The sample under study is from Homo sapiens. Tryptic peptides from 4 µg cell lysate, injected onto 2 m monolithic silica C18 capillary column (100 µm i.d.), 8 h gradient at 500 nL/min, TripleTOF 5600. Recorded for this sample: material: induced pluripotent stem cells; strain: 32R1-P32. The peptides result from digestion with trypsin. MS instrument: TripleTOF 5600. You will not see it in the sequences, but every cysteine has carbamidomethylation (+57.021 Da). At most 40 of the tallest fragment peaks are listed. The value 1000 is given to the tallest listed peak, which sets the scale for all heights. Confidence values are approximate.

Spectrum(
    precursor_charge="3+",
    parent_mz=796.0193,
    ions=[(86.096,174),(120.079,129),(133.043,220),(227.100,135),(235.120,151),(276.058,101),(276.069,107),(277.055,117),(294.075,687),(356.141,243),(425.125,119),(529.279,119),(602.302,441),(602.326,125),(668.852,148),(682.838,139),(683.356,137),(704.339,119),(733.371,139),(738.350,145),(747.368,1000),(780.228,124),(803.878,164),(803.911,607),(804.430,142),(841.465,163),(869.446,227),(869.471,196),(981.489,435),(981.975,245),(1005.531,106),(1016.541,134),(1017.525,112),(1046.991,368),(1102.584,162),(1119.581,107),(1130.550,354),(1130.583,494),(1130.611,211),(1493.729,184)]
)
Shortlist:
  RQMSVPGIFNPHEIPEEMCD [strong]
Theoretical neutral mass: 2385.0552 Da | Error: -8.0 ppm | Intensity explained: 66% | Bond coverage: 9 of 19 | Protein: Exportin-1 (XPO1, O14980) | Protein's organism: Homo sapiens | Order not fixed by the main ion series: R1-V5, P6-I8, P11-H12, P15-E17, C19-D20
Matched peaks: 294.075 is y(2), 602.302 is b(5), 869.471 is b(8), 1016.541 is b(9), 1130.583 is b(10), 682.838 is b(12)++, 1493.729 is b(13), 747.368 is b(13)++, 803.911 is b(14)++, 981.489 is b(17)++, 1046.991 is b(18)++, 276.069 is y(2)-H2O, 738.350 is b(13)-H2O++, 841.465 is a(8), 1102.584 is a(10), 235.120 is PH internal, 529.279 is PGIFN internal, 86.096 is immonium L/I, 120.079 is immonium F, 133.043 is immonium C(cam)